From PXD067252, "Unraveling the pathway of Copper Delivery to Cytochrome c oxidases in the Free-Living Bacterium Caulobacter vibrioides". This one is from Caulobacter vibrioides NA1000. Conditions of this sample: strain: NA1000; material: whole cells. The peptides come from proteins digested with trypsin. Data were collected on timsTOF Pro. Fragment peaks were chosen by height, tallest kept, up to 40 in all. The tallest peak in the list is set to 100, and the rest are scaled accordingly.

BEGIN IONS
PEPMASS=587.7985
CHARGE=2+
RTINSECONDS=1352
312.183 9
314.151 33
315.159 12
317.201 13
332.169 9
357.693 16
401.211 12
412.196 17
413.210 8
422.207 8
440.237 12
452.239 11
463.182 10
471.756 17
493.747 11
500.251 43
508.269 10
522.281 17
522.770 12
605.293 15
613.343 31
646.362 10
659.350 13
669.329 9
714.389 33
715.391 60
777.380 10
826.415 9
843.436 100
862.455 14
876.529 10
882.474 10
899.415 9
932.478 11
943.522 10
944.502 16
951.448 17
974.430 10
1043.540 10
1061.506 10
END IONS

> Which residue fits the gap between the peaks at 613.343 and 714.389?
The spacing comes out at 101.046. That corresponds to threonine (T), residue mass 101.048.

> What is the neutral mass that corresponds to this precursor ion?
Neutral mass: 1173.582 Da; formula: (m/z − 1.00728) × 2.

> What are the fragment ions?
{"312.183": "y2 +HR", "500.251": "y4 +ST", "613.343": "y5 +L", "714.389": "y6 +T", "357.693": "y6^2", "843.436": "y7 +E", "471.756": "y8^2 +V", "1043.540": "y9 +T", "522.281": "y9^2", "332.169": "b3 +MTV", "826.415": "y7-17", "413.210": "y7-18^2", "314.151": "b3-18"}

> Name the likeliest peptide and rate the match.
MTVETLSTHR, 99%

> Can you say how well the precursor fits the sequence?
The calculated m/z is 587.7979, so the error is +1.1 ppm.

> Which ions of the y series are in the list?
y2, y4, y5, y6, y7, y8 and y9.

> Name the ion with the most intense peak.
The identity of the m/z 843.436 peak is y7: the last 7 residues (ETLSTHR), charge 1+.